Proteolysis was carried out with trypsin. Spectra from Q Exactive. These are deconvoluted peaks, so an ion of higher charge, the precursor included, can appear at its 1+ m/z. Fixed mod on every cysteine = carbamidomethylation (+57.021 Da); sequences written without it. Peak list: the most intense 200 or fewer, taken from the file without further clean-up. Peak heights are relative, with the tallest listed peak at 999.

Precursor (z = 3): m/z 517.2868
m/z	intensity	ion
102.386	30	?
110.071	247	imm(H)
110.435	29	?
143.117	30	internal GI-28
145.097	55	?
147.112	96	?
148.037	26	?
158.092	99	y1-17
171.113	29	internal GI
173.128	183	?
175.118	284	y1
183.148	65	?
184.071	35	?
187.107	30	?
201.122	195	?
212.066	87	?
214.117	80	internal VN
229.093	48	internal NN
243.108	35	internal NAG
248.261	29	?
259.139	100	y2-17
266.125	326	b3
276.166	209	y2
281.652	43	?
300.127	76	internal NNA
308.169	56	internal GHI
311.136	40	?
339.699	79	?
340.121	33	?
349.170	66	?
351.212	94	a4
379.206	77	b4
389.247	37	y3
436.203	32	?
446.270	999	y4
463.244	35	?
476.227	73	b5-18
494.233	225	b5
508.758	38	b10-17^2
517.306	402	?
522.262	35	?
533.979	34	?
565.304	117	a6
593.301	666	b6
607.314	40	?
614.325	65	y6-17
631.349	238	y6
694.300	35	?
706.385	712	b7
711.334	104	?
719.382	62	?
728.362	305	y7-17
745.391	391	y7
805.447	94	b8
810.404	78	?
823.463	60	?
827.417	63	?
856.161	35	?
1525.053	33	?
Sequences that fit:
1. AGHIDVLVNNAGITR	0.99
Elemental formula: C66H112N22O21; Calculated mass: 1548.8372 Da; Mass error: +0.9 ppm; Backbone bonds with an ion: 11 of 14; Precursor neutral mass: 1548.839 Da; Stretches of unproven order: A1-H3, N10-A11